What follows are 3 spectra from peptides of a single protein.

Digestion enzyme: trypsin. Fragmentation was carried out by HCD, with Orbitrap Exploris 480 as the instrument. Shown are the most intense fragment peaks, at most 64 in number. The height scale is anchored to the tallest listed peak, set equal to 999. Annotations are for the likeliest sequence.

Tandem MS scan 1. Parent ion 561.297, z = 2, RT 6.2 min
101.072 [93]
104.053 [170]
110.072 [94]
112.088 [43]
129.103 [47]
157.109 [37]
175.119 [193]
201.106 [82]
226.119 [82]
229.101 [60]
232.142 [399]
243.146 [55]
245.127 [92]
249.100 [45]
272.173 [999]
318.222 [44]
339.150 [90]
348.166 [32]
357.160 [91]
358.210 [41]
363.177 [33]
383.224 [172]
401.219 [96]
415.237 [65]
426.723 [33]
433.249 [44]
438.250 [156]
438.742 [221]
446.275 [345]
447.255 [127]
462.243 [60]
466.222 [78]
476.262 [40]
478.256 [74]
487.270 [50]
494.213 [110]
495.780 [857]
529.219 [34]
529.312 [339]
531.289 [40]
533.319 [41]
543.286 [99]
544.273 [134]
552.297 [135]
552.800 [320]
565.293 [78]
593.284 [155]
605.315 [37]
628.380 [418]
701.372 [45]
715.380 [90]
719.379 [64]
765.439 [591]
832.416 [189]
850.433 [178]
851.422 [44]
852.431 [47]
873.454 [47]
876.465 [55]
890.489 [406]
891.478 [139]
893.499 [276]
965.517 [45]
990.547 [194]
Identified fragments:
175.119 → y1 +R
272.173 → y2 +P
401.219 → y3 +E
529.312 → y4 +K
628.380 → y5 +V
765.439 → y6 +H
383.224 → y6++
893.499 → y7 +Q
447.255 → y7++
990.547 → y8 +P
495.780 → y8++
229.101 → b2 +MP
357.160 → b3 +Q
494.213 → b4 +H
593.284 → b5 +V
850.433 → b7 +KE
157.109 → y1-H2O
876.465 → y7-NH3
438.250 → y7-H2O++
438.742 → y7-NH3++
487.270 → y8-NH3++
339.150 → b3-H2O
832.416 → b7-H2O
201.106 → a2
466.222 → a4
565.293 → a5
552.297 → prec-H2O++
226.119 → internal PQ
363.177 → internal PQH
101.072 → Q immonium
104.053 → M immonium
110.072 → H immonium
112.088 → R-NH3 immonium
Possible peptides:
* MPQHVKEPR (high)

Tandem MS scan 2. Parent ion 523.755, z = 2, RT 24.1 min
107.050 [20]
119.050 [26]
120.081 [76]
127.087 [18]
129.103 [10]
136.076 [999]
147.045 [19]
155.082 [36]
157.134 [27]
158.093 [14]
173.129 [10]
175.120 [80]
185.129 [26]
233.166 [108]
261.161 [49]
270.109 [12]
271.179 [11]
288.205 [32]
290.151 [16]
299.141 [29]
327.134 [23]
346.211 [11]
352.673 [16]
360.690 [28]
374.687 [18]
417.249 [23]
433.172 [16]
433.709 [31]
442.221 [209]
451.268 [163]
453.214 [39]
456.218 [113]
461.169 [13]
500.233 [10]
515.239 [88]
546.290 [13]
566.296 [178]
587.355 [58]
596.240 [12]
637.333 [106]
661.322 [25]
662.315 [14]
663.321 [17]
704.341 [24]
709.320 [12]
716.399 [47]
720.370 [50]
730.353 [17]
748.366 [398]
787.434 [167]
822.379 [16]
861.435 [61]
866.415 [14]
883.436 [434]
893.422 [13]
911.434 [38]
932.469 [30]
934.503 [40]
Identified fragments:
175.120 → y1 +R
288.205 → y2 +L
451.268 → y3 +Y
566.296 → y4 +D
637.333 → y5 +A
720.370 → y6 +T(-h2o)
360.690 → y6++
883.436 → y7 +Y
442.221 → y7++
327.134 → b2 +YY
596.240 → b5 +T(-h2o)AD
158.093 → y1-NH3
271.179 → y2-NH3
866.415 → y7-NH3
433.709 → y7-NH3++
299.141 → a2
515.239 → prec-NH3++
127.087 → internal T(-h2o)A-CO
155.082 → internal T(-h2o)A
270.109 → internal T(-h2o)AD
433.172 → internal YT(-h2o)AD
136.076 → Y immonium
Possible peptides:
* YYT(-h2o)ADYLR (high)

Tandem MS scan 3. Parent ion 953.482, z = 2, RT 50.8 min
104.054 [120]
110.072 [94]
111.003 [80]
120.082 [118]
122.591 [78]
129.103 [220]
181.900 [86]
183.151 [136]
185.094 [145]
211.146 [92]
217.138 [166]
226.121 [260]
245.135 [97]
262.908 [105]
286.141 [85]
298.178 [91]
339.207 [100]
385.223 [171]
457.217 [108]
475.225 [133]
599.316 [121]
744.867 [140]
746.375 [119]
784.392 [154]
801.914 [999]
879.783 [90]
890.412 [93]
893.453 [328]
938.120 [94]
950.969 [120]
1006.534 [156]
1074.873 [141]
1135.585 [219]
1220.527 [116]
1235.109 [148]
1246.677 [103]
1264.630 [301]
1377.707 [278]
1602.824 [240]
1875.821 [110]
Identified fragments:
385.223 → y3 +THK
599.316 → y5 +DV
746.375 → y6 +F
893.453 → y7 +F
1006.534 → y8 +I
1135.585 → y9 +E
1264.630 → y10 +E
1377.707 → y11 +L
1602.824 → y13 +PQ
801.914 → y13++
129.103 → y1-H2O
744.867 → y12-NH3++
185.094 → b2-H2O
286.141 → b3-H2O
226.121 → internal PQ
110.072 → H immonium
120.082 → F immonium
Possible peptides:
* TTTPQLEEIFFDVTHK (high)

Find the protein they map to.
Dissimilatory-type sulfite reductase subunit alpha (dsrA, A0A4P6I528, Solidesulfovibrio carbinolicus).

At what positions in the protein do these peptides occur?
YYTADYLR (109-116), TTTPQLEEIFFDVTHK (144-159), MPQHVKEPR (400-408).

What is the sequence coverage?
33/437 residues (8%).